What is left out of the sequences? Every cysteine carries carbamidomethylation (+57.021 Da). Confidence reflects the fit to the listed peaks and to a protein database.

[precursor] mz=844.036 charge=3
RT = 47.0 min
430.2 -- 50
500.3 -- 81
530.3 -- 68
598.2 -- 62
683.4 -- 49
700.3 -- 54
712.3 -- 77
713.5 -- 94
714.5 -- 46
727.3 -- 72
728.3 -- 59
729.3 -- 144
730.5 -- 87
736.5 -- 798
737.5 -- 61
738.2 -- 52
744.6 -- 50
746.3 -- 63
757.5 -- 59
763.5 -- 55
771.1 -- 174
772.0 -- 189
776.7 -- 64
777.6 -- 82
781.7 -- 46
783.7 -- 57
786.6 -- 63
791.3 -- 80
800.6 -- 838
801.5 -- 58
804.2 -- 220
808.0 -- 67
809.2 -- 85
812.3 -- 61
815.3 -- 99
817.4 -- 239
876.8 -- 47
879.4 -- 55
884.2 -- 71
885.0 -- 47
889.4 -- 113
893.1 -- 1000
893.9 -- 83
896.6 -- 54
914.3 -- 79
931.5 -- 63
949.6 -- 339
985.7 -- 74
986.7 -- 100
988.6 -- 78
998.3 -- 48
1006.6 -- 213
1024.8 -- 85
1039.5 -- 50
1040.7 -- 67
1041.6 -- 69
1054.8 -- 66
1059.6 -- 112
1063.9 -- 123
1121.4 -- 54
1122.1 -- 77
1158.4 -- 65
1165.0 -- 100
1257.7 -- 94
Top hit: SNSDN[Deamidated]NLNAGAPEWAVCSAATSHR
Estimated probability: 0.50
Other candidates: SNSDNN[Deamidated]LNAGAPEWAVCSAATSHR - 0.40; SN[Deamidated]SDNNLNAGAPEWAVCSAATSHR - 0.05
Fragment annotation under the best match:
- y4, 500.3
- b7-NH3 or y7, 729.3
- y13²⁺ or b14²⁺, 736.5
- b7, 746.3
- b15²⁺ or y14²⁺, 772.0
- y15²⁺, 800.6
- y23³⁺, 815.3
- y8, 889.4
- y17²⁺, 893.1
- b9, 931.5
- y18²⁺, 949.6
- y19²⁺, 1006.6
- y10, 1059.6
- y20²⁺, 1063.9
- y22²⁺, 1165.0

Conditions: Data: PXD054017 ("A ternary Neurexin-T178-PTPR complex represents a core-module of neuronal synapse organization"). The study's record names Mus musculus and Rattus norvegicus. Conditions of this sample: material: brain membrane fraction; genotype: NRX3 knockout; treatment: affinity purification with anti-NRX3; method: Orbitrap Elite, CID top10. The protease here was trypsin. Spectra were acquired by CID fragmentation. Fragment m/z values are accurate only to about 0.5.